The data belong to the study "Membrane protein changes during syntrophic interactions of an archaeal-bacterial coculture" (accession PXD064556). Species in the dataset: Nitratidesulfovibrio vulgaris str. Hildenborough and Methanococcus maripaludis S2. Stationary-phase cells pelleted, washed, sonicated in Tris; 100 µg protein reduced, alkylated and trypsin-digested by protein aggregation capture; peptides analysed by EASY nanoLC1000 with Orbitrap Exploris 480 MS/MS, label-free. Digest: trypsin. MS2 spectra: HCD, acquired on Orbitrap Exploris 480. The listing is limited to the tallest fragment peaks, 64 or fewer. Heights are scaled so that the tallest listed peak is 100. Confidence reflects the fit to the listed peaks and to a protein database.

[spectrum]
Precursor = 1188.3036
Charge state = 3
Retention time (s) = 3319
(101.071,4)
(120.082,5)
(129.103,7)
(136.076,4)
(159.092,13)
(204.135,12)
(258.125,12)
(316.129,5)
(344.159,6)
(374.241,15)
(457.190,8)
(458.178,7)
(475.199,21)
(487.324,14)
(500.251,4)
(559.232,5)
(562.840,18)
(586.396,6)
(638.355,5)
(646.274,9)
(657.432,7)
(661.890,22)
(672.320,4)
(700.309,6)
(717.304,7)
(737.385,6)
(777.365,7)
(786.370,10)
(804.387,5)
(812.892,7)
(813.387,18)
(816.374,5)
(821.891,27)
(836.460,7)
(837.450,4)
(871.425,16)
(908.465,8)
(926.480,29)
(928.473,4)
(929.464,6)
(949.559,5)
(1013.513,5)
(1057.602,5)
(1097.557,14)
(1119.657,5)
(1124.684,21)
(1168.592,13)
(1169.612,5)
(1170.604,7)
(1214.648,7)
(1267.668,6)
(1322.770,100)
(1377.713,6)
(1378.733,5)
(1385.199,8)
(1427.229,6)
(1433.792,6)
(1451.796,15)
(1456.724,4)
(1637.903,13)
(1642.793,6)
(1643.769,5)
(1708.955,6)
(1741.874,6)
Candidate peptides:
1. GQGTMPQLLSSNELDAVIAWEPTPEQLAVLGIGK (strong)
PTMs: none
Elemental formula: C158H256N40O51S
Matched intensity: 65%
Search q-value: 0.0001
Precursor neutral mass: 3561.889 Da
Order not fixed by the main ion series: G1-T4, P6-Q7, S11-L14, D15-A16, P22-T23, P24-L27, G31-I32, G33-K34
Peak identities:
204.135  y2+
374.241  y4+
487.324  y5+
586.396  y6+
657.432  y7+
1124.684  y11+
562.840  y11++
1322.770  y13+
661.890  y13++
1451.796  y14+
1637.903  y15+
1708.955  y16+
344.159  b4+
475.199  b5+
700.309  b7+
813.387  b8+
926.480  b9+
1013.513  b10+
1456.724  b14+
1642.793  b16+
1741.874  b17+
129.103  y1-H2O+
1433.792  y14-H2O+
457.190  b5-H2O+
458.178  b5-NH3+
908.465  b9-H2O+
672.320  a7+
258.125  AW internal
316.129  WE internal
500.251  IAWE internal
638.355  PEQLAV internal
101.071  imm. Q
159.092  imm. W